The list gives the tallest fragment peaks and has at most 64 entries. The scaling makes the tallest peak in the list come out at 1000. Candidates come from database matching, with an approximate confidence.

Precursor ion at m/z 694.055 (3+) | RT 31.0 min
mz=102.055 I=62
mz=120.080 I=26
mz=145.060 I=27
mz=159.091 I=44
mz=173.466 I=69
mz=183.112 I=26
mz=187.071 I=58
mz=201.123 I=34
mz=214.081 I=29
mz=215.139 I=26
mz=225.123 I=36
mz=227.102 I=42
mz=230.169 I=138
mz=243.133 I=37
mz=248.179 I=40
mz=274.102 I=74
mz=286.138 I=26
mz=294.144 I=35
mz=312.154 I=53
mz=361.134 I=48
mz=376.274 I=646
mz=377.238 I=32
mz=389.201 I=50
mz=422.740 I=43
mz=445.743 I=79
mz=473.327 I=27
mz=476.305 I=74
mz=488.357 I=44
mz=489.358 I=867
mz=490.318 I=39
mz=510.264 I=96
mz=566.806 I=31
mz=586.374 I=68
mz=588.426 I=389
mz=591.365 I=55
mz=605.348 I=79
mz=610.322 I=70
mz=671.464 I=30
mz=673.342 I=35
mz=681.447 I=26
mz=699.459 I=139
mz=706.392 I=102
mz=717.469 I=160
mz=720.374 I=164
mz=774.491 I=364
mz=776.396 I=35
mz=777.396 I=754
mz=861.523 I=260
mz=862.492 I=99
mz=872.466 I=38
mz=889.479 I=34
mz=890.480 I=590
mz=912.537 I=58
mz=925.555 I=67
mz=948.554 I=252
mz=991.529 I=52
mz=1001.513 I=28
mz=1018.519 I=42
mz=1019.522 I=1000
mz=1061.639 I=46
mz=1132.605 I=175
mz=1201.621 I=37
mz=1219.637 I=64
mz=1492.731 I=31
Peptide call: [TMT6plex]-FVEDGIELSSGEVLK[TMT6plex], 99%
Elemental formula: C88[13C]8H156N18[15N]2O30
Monoisotopic mass: 2079.1505 Da
Protein match: Monooxygenase-like protein (CTHT_0060950, G0SF64)
Residues: 345-359
Observed mass: 2079.143 Da
Residues the ladder does not order: none
Identified fragments:
* 102.055 = immonium E
* 120.080 = immonium F
* 145.060 = int. SG
* 183.112 = int. LS-H2O
* 187.071 = int. GE
* 201.123 = int. LS
* 215.139 = int. IE-CO
* 225.123 = int. IE-H2O
* 230.169 = tag ion
* 243.133 = int. IE
* 274.102 = int. SGE
* 286.138 = int. DGI
* 361.134 = int. SSGE
* 376.274 = y1
* 377.238 = b1
* 476.305 = b2
* 489.358 = y2
* 588.426 = y3
* 605.348 = b3
* 699.459 = y4-H2O
* 717.469 = y4
* 720.374 = b4
* 774.491 = y5
* 777.396 = b5
* 861.523 = y6
* 872.466 = b6-H2O
* 890.480 = b6
* 948.554 = y7
* 991.529 = a7
* 1001.513 = b7-H2O
* 1019.522 = b7
* 1061.639 = y8
* 1132.605 = b8
* 1201.621 = b9-H2O
* 1219.637 = b9
* 1492.731 = b12

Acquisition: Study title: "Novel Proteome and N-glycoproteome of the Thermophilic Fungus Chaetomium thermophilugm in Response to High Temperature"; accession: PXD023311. Sample: Thermochaetoides thermophila. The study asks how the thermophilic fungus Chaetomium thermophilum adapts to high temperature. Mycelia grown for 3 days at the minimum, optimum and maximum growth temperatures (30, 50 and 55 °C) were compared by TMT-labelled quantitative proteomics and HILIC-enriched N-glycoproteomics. Sample conditions: strain: CGMCC 3.17990; material: mycelium; medium: CCM medium; time: 3 days growth; temperature: 30, 50 and 55 °C mixed in one TMT set; fraction: 10. Proteins were proteolysed with trypsin. Acquired on Q Exactive Plus with HCD.